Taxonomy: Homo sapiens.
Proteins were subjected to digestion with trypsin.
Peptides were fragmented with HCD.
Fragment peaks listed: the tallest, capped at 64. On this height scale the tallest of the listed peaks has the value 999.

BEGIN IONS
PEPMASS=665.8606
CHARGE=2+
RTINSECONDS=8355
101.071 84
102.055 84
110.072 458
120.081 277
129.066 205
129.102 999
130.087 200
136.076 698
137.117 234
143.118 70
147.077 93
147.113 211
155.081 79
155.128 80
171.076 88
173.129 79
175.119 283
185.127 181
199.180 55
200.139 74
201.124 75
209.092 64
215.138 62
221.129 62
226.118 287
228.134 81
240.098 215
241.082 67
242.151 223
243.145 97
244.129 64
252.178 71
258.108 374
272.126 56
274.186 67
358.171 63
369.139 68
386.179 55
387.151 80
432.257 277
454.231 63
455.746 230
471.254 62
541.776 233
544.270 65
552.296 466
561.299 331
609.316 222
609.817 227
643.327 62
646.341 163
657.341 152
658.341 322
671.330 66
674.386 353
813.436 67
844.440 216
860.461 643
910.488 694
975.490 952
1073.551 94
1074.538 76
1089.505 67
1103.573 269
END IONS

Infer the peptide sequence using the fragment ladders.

The precursor has m/z 665.8606 and charge 2+, which gives a neutral mass of 1329.707 Da.

y-ion ladder, read starting at the C-terminus, from H2O plus a proton (19.018):
y1 175.119: +156.101 = R
y2 274.186: +99.067 = V
y4 432.257: +158.071 = tentatively A + S, or G + T, order unknown
y5 561.299: +129.042 = E
y6 674.386: +113.087 = L/I
y7 860.461: +186.075 = W
y8 975.490: +115.029 = D
Between the last y ion and the whole peptide (MH+): 355.22 = a gap of unknown composition

b ladder (N-terminus first), start = proton (1.007):
b2 228.134: +227.127 = tentatively A + R, or L/I + N, or Q + V, order unknown
b4 471.254: +243.120 = tentatively D + K, or G + W, or R + S, order unknown
b5 657.341: +186.087 = W

From b 228.134, y 975.490 and the neutral mass: 128.10 = K

Partial sequence: {227.127}KDWLE{158.071}VR. I and L are not distinguished.

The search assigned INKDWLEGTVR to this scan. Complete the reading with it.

- IN: calculated 227.127, observed 227.127
- GT: calculated 158.069, observed 158.071
Peptide mass: 1329.704 Da (calculated).

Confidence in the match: 0.99
Annotation: {"E immonium": 102.055, "y_1": 175.119, "a_2": 200.139, "b_2": 228.134, "y_2": 274.186, "int NKD": 358.171, "y_4": 432.257, "b_4-NH3": 454.231, "b_4": 471.254, "y_5-NH3": 544.270, "y_9++": 552.296, "y_5": 561.299, "y_10++": 609.316, "y_10++ 13C": 609.817, "b_5": 657.341, "y_6": 674.386, "y_7": 860.461, "y_8": 975.490}